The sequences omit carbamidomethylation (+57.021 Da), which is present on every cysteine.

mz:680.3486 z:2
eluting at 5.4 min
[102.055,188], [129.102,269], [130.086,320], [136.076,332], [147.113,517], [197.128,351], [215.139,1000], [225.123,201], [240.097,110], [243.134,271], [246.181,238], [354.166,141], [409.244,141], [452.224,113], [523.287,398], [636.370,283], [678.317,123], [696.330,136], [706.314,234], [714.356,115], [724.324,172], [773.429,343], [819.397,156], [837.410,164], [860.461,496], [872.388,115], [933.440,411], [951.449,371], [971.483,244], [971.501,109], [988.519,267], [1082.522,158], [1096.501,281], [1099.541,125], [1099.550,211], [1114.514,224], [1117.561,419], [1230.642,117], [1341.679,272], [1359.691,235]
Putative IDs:
#1 ELEQSHINYVK, 0.99
PTMs: none
Molecular formula: C60H94N16O20
Theoretical neutral mass: 1358.6830 Da
Explained intensity: 84%
Bonds covered: 10 of 10
Neutral mass: 1358.683 Da
Order not fixed by the main ion series: none
Ions assigned:
102.06 a1
129.10 y1-18
130.09 y1-17
136.08 Y immonium
147.11 y1
215.14 a2
225.12 b2-18
243.13 b2
246.18 y2
354.17 b3-18
409.24 y3
452.22 internal SHIN
523.29 y4
636.37 y5
696.33 a6
706.31 b6-18
724.32 b6
773.43 y6
819.40 b7-18
837.41 b7
860.46 y7
933.44 b8-18
951.45 b8
971.50 y8-17
988.52 y8
1096.50 b9-18
1099.55 y9-18
1114.51 b9
1117.56 y9
1230.64 y10
1359.69 parent

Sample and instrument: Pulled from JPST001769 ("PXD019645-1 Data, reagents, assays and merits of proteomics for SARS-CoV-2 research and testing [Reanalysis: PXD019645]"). Proteins were cut into peptides with trypsin. For these measurements the instrument was Orbitrap Fusion Lumos.